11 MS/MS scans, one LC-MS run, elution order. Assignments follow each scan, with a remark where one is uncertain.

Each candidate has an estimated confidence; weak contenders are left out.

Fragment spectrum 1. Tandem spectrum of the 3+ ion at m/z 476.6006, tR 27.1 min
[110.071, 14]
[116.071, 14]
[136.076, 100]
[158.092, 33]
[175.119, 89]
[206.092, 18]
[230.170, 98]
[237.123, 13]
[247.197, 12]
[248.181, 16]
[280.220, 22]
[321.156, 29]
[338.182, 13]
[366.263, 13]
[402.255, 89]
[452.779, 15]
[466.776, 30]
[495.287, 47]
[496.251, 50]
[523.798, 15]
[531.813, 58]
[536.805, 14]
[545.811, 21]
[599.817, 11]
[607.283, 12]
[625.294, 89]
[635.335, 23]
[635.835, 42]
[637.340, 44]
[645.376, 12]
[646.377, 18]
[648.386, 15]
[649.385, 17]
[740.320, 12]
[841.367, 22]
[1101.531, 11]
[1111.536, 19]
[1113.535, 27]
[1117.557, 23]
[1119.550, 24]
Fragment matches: 175.119 y1; 338.182 y2; 496.251 y4; 625.294 y5; 740.320 y6; 841.367 y7; 402.255 b3^2+; 466.776 b4^2+; 495.287 b5^2+; 545.811 b6^2+; 158.092 y1-NH3; 321.156 y2-NH3; 607.283 y5-H2O; 536.805 b6-H2O^2+; 136.076 Imm-Y; 230.170 whole tag
Proposed sequence: [TMT6plex]-K[TMT6plex]TDEGTYR (99%)

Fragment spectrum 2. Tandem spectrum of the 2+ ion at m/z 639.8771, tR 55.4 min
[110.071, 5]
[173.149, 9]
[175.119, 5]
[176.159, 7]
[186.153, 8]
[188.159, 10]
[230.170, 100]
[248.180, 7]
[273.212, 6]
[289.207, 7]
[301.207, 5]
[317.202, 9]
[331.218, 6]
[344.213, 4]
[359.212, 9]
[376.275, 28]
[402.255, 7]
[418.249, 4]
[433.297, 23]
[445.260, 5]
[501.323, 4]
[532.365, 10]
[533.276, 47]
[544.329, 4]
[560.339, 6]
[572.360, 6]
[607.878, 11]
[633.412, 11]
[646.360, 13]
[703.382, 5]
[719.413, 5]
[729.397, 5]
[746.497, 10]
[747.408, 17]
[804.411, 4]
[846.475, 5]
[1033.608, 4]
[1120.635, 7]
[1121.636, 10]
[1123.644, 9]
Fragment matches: 376.275 y1; 344.213 b1; 445.260 b2; 544.329 b3; 804.411 b5; 359.212 y4-H2O^2+; 230.170 whole tag
Proposed sequence: [TMT6plex]-NTVMEVK[TMT6plex] (90%)
Probable co-eluting peptide: [TMT6plex]-STDLTVGK[TMT6plex], 2+, precursor 639.89. Ions: 418.249 b2; 433.297 y2; 532.365 y3; 533.276 b3; 633.412 y4; 646.360 b4; 746.497 y5; 747.408 b5; 846.475 b6

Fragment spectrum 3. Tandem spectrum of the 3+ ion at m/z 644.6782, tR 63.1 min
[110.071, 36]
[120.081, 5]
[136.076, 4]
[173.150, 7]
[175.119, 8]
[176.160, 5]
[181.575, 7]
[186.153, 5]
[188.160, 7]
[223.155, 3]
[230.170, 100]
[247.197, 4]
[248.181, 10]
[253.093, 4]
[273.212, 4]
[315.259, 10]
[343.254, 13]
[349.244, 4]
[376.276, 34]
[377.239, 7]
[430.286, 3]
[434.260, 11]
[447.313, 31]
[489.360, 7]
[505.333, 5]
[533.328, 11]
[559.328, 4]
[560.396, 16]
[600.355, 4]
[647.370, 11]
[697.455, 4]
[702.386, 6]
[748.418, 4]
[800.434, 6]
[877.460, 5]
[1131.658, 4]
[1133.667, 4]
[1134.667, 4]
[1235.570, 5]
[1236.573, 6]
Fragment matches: 376.276 y1; 447.313 y2; 560.396 y3; 697.455 y4; 377.239 b1; 434.260 b2; 533.328 b3; 647.370 b4; 748.418 b5; 877.460 b6; 1235.570 b9; 430.286 y2-NH3; 349.244 a1; 505.333 a3; 253.093 DH internal; 110.071 Imm-H; 120.081 Imm-F; 230.170 whole tag; 1236.573 b9 13C
Proposed sequence: [TMT6plex]-FGVNTENEDHLAK[TMT6plex] (99%)

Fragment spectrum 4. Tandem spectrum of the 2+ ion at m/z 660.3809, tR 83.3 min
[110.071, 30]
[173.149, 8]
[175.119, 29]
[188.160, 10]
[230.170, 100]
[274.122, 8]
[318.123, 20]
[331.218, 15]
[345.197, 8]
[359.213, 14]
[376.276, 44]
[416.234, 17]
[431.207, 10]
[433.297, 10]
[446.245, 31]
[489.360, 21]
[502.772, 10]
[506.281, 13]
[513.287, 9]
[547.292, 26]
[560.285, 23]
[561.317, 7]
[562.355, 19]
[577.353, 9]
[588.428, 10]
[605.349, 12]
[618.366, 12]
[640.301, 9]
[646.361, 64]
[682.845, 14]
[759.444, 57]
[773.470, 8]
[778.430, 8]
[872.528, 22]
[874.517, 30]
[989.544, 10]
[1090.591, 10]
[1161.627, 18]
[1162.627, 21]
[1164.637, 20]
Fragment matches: 175.119 y1; 561.317 y4; 773.470 y6; 874.517 y7; 989.544 y8; 331.218 b1; 446.245 b2; 547.292 b3; 646.361 b4; 759.444 b5; 872.528 b6; 318.123 y2-NH3; 431.207 y3-NH3; 618.366 a4; 274.122 LC[Carbamidomethyl] internal; 230.170 whole tag
Proposed sequence: [TMT6plex]-TDTVIILC[Carbamidomethyl]R (99%)

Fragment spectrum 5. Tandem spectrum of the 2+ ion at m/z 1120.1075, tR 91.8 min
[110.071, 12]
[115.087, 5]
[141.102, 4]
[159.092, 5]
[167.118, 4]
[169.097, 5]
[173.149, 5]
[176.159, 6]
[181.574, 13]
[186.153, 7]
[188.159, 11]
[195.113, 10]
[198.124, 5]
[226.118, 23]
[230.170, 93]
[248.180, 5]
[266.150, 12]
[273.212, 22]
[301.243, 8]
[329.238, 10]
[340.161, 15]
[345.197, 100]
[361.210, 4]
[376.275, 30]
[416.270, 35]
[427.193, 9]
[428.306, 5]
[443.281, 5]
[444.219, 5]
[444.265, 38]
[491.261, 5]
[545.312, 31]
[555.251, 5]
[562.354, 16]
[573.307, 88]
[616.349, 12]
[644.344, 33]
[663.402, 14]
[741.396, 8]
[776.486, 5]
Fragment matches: 376.275 y1; 562.354 y2; 663.402 y3; 776.486 y4; 345.197 b1; 444.265 b2; 573.307 b3; 644.344 b4; 741.396 b5; 416.270 a2; 545.312 a3; 616.349 a4; 141.102 AP-CO internal; 167.118 PP-CO internal; 169.097 AP internal; 195.113 PP internal; 198.124 PQ-CO internal; 226.118 PQ internal; 266.150 APP internal; 340.161 PQN internal; 427.193 PQNS internal; 491.261 PPAPQ internal; 555.251 PQNSQ internal; 159.092 Imm-W; 230.170 whole tag
Proposed sequence: [TMT6plex]-DVEAPPAPQNSQLTWK[TMT6plex] (99%)

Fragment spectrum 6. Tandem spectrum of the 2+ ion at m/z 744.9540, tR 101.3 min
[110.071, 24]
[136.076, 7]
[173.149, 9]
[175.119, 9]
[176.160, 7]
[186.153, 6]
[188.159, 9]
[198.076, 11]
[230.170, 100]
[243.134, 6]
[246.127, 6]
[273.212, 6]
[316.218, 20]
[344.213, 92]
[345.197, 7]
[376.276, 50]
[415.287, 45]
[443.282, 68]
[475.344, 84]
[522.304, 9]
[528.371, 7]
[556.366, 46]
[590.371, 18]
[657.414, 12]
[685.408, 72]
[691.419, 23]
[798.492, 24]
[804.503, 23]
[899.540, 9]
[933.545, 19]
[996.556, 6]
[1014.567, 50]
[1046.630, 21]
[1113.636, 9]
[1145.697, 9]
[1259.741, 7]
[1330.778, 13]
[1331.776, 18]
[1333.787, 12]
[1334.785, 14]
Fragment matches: 376.276 y1; 475.344 y2; 590.371 y3; 691.419 y4; 804.503 y5; 933.545 y6; 1046.630 y7; 1145.697 y8; 344.213 b1; 443.282 b2; 556.366 b3; 685.408 b4; 798.492 b5; 899.540 b6; 1014.567 b7; 1113.636 b8; 996.556 b7-H2O; 316.218 a1; 415.287 a2; 528.371 a3; 657.414 a4; 243.134 LE internal; 230.170 whole tag
Proposed sequence: [TMT6plex]-NVLELTDVK[TMT6plex] (99%)

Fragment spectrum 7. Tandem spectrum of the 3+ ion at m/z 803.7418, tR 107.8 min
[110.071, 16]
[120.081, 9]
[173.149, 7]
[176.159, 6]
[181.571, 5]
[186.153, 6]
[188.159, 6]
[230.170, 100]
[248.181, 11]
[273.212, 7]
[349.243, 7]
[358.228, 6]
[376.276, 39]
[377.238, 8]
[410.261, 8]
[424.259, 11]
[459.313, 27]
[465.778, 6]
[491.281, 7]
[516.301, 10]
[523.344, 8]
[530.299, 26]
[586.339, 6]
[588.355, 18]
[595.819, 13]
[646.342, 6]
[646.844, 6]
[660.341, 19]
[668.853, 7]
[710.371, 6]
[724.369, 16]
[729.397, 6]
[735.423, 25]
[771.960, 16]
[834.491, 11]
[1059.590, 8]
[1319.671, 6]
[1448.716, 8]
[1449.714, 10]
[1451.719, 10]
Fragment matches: 376.276 y1; 424.259 b3^2+; 1059.590 b5-CH4SO; 120.081 Imm-F; 230.170 whole tag
Proposed sequence: [TMT6plex]-K[TMT6plex]MEM[Oxidation]EM[Oxidation]EQVFEMK[TMT6plex] (25%) / [TMT6plex]-K[TMT6plex]MEM[Oxidation]EMEQVFEM[Oxidation]K[TMT6plex] (15%) / [TMT6plex]-K[TMT6plex]MEMEM[Oxidation]EQVFEM[Oxidation]K[TMT6plex] (15%)
The doubt is over which residue is modified.

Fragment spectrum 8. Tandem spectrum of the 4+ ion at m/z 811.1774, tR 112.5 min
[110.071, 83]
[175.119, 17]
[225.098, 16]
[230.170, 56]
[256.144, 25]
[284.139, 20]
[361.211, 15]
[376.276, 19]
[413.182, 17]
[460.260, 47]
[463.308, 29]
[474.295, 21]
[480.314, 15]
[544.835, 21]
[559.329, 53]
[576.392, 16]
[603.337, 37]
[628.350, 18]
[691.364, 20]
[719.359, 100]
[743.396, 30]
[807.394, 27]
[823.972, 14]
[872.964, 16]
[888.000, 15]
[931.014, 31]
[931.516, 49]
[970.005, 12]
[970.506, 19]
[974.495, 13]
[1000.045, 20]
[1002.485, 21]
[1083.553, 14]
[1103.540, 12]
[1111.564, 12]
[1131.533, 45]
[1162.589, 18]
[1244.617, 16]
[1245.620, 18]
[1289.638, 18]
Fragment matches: 376.276 y1; 463.308 y2; 576.392 y3; 480.314 y6^2+; 544.835 y7^2+; 931.014 y14^2+; 460.260 b2; 559.329 b3; 719.359 b4; 1002.485 b6; 1131.533 b7; 1244.617 b8; 691.364 a4; 974.495 a6; 1103.540 a7; 225.098 HS internal; 256.144 PW-CO internal; 284.139 PW internal; 413.182 PWE internal; 110.071 Imm-H; 230.170 whole tag; 931.516 y14^2+ 13C; 1245.620 b8 13C
Proposed sequence: [TMT6plex]-TEVC[Carbamidomethyl]PWEIHSQSLLEDENRLISK[TMT6plex] (99%)

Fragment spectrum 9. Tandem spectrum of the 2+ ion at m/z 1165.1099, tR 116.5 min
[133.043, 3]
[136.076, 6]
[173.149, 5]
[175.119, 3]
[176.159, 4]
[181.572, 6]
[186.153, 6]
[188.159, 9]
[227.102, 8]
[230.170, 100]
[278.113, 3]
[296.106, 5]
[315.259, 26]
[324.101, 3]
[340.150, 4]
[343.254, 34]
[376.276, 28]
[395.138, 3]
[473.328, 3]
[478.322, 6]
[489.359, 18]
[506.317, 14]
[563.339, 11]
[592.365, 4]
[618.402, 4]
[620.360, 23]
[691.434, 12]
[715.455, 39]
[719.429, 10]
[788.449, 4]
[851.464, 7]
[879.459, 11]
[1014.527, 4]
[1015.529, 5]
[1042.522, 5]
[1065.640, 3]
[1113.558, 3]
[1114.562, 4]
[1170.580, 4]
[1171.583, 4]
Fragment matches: 376.276 y1; 489.359 y2; 618.402 y3; 715.455 y4; 343.254 b1; 506.317 b2; 563.339 b3; 620.360 b4; 719.429 b5; 879.459 b6; 1042.522 b7; 1113.558 b8; 1170.580 b9; 315.259 a1; 478.322 a2; 592.365 a4; 691.434 a5; 851.464 a6; 1014.527 a7; 227.102 PE internal; 278.113 YGG internal; 296.106 C[Carbamidomethyl]Y-CO internal; 324.101 C[Carbamidomethyl]Y internal; 395.138 C[Carbamidomethyl]YA internal; 133.043 Imm-C(cam); 136.076 Imm-Y; 230.170 whole tag; 1015.529 a7 13C; 1114.562 b8 13C; 1171.583 b9 13C
Proposed sequence: [TMT6plex]-LYGGVC[Carbamidomethyl]YAGIDTDPELK[TMT6plex] (99%)

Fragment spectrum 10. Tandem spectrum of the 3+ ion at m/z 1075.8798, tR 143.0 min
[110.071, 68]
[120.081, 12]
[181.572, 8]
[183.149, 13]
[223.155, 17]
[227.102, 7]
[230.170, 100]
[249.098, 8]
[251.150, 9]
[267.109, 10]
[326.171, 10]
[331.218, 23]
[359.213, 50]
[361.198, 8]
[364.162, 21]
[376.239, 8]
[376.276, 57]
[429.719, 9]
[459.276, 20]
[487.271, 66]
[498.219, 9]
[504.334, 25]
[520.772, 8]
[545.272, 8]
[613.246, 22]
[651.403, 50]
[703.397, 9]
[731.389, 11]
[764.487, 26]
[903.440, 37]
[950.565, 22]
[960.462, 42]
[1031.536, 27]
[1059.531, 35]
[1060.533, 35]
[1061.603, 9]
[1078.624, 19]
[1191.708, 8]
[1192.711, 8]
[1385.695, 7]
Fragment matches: 376.276 y1; 504.334 y2; 651.403 y3; 764.487 y4; 950.565 y5; 1078.624 y6; 1191.708 y7; 359.213 b1; 487.271 b2; 731.389 b4; 903.440 b6; 960.462 b7; 1059.531 b8; 1061.603 y6-NH3; 331.218 a1; 459.276 a2; 703.397 a4; 1031.536 a8; 223.155 HI-CO internal; 227.102 PE internal; 249.098 EH-H2O internal; 251.150 HI internal; 267.109 EH internal; 326.171 PLD internal; 364.162 PEH internal; 498.219 PLDGD internal; 613.246 PLDGDD internal; 110.071 Imm-H; 120.081 Imm-F; 230.170 whole tag; 1060.533 b8 13C; 1192.711 y7 13C
Proposed sequence: [TMT6plex]-EQPFGDGVPLDGDDPEHIQWIFQK[TMT6plex] (99%)

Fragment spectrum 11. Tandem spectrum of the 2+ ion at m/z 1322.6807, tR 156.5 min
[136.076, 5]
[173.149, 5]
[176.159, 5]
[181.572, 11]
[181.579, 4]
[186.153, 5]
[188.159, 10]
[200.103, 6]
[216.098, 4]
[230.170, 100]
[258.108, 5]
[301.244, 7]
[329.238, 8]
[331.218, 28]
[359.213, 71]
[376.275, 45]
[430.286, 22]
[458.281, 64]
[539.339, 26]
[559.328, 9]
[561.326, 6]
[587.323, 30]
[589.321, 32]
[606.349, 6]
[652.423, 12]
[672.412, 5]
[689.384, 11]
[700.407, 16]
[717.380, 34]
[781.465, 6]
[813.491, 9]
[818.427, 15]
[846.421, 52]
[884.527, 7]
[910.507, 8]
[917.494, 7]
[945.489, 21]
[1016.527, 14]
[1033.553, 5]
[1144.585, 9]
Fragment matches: 376.275 y1; 539.339 y2; 652.423 y3; 781.465 y4; 910.507 y5; 359.213 b1; 458.281 b2; 589.321 b3; 717.380 b4; 846.421 b5; 945.489 b6; 1016.527 b7; 1144.585 b8; 331.218 a1; 430.286 a2; 561.326 a3; 689.384 a4; 818.427 a5; 917.494 a6; 200.103 AQ internal; 216.098 SQ internal; 258.108 QE internal; 136.076 Imm-Y; 230.170 whole tag
Proposed sequence: [TMT6plex]-EVMQEVAQLSQFDEELYK[TMT6plex] (99%)
Probable co-eluting peptide: [TMT6plex]-VEEILAQADYLYESGETEK[TMT6plex], 2+, precursor 1323.18. Ions: 587.323 b3; 700.407 b4; 813.491 b5; 884.527 b6

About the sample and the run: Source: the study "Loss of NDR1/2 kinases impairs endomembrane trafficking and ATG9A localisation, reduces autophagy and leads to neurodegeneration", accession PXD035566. Source species: Mus musculus. The study asks how loss of the kinases NDR1 and NDR2 in neurons affects brain proteostasis, endocytosis and autophagy. Hippocampi from five neuron-specific Ndr1/2 double knockout mice and five control littermates at postnatal day 20 were TMT 10-plex labelled and analysed for total proteome and phosphoproteome. Only two runs are deposited: one high-pH fraction of the total proteome acquired with two fragmentation methods. Protein cleavage by trypsin. Recorded with HCD fragmentation (instrument: Orbitrap Eclipse).